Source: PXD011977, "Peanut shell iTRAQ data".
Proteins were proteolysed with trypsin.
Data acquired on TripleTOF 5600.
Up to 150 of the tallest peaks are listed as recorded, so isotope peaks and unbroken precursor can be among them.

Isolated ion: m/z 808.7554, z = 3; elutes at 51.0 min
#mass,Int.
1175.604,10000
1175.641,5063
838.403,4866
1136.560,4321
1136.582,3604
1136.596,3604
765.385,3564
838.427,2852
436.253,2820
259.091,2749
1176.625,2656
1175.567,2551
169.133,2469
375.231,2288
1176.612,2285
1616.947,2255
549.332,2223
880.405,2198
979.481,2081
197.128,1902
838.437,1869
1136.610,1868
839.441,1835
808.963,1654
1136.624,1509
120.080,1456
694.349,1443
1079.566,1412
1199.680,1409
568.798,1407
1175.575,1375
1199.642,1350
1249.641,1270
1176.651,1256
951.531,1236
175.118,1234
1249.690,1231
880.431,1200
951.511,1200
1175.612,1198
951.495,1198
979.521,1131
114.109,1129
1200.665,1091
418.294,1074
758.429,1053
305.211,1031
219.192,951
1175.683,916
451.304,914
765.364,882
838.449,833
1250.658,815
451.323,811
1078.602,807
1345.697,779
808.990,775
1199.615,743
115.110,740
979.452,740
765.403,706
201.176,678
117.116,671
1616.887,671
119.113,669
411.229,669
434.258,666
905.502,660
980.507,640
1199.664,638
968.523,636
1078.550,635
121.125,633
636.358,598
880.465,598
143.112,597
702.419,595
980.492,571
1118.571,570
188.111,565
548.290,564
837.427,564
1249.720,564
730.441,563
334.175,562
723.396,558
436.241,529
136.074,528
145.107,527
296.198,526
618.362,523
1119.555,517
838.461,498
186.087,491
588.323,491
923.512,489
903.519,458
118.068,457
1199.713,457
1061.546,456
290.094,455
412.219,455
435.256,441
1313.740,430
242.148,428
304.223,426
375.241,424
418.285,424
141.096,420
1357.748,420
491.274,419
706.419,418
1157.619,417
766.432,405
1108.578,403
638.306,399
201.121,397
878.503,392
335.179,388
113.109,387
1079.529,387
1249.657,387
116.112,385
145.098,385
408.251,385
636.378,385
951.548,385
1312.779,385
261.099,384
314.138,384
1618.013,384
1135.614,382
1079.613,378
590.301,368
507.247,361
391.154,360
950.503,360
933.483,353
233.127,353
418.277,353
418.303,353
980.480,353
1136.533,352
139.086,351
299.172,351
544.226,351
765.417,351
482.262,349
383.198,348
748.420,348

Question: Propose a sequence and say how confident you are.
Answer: [iTRAQ8plex]-MLSSDIQGIPVVDAGFDSIR, 0.99

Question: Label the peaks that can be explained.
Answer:
113.109,tag reporter
114.109,tag reporter
115.110,tag reporter
116.112,tag reporter
117.116,tag reporter
119.113,tag reporter
175.118,y1
296.198,int(PVV)
299.172,int(IQG)
305.211,tag ion
375.231,y3
383.198,y7++
408.251,a1
436.253,b1
482.262,int(PVVDA)
549.332,b2
618.362,b3-H2O
636.358,b3
694.349,y6
723.396,b4
765.385,y7
838.427,b5
880.405,y8
923.512,a6
933.483,b6-H2O
951.511,b6
979.481,y9
980.480,y9 13C
980.492,y9 13C
1061.546,b7-H2O
1078.550,y10
1079.566,b7
1118.571,b8-H2O
1119.555,b8-NH3
1136.596,b8
1175.604,y11
1249.690,b9
1345.697,y13